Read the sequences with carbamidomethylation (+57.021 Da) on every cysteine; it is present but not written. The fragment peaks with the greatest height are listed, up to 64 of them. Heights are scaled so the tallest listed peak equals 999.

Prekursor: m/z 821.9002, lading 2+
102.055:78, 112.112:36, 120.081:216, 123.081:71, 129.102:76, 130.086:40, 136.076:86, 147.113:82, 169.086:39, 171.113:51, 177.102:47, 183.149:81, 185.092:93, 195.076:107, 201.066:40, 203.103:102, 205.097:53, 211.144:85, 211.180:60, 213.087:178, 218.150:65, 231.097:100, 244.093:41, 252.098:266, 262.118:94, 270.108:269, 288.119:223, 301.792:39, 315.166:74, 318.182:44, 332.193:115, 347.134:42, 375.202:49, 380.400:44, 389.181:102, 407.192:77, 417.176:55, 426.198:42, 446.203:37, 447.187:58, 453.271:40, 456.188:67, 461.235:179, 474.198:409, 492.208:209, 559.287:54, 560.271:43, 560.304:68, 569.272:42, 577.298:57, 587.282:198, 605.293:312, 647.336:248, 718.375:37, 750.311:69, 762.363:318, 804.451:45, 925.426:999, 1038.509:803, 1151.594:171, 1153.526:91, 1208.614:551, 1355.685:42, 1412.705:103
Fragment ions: 147.11 y1 | 218.15 y2 | 332.19 y3 | 461.24 y4 | 560.30 y5 | 647.34 y6 | 762.36 y7 | 925.43 y8 | 1038.51 y9 | 1151.59 y10 | 1208.61 y11 | 1355.69 y12 | 1412.71 y13 | 231.10 b2 | 288.12 b3 | 492.21 b5 | 605.29 b6 | 718.38 b7 | 129.10 y1-18 | 130.09 y1-17 | 315.17 y3-17 | 213.09 b2-18 | 270.11 b3-18 | 417.18 b4-18 | 474.20 b5-18 | 587.28 b6-18 | 102.06 a1 | 203.10 a2 | 577.30 a6 | 171.11 GL internal | 177.10 GF-28 internal | 205.10 GF internal | 244.09 EN internal | 262.12 GFG internal | 318.18 FGL internal | 375.20 GFGL internal | 120.08 F immonium | 136.08 Y immonium
Possible peptides:
- (+42.01)-STGFGLIYDSVENAK (more likely than not)

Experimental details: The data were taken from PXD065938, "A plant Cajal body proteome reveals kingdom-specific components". This one is from Nicotiana benthamiana. Sample details: material: leaf; extract: streptavidin-enriched biotinylated proteins; treatment: biotin labelling; method: Q Exactive HF, top7; pooled peak list. For digestion, trypsin was used. Processing: isotope clusters collapsed and converted to charge 1; other peaks left as measured.